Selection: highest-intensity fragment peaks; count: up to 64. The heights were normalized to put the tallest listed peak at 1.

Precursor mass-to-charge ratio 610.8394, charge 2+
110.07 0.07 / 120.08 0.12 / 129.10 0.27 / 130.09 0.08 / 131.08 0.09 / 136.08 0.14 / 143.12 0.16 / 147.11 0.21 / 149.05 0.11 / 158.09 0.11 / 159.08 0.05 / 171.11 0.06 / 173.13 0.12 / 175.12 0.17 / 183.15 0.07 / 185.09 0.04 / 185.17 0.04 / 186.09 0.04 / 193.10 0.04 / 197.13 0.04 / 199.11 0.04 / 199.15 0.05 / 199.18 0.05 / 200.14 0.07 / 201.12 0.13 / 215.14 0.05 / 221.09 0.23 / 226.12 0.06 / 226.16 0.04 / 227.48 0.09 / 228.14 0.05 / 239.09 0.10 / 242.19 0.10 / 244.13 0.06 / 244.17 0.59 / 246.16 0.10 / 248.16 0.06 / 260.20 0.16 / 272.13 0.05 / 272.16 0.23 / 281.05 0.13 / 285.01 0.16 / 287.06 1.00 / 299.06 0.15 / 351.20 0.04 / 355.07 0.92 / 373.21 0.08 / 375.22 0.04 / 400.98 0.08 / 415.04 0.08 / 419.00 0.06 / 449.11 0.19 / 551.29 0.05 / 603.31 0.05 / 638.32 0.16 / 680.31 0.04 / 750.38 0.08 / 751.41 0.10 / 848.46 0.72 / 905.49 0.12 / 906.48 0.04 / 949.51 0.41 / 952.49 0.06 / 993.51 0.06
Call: [+57.0215]-TLTPISAAYAR (0.70); or anything else (0.30)
Measured neutral mass: 1219.664 Da
Matched peaks:
848.46	y8+
244.17	a2+
949.51	y9+
272.16	b2+
175.12	y1+
638.32	y6+
136.08	imm Y
158.09	y1-NH3+
751.41	y7+
246.16	y2+
131.08	a1+
373.21	b3+
159.08	b1+
551.29	y5+

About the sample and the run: The sample was obtained from Homo sapiens. Proteolytic enzyme: trypsin. The measurements used Q Exactive HF as the mass spectrometer and HCD for fragmentation.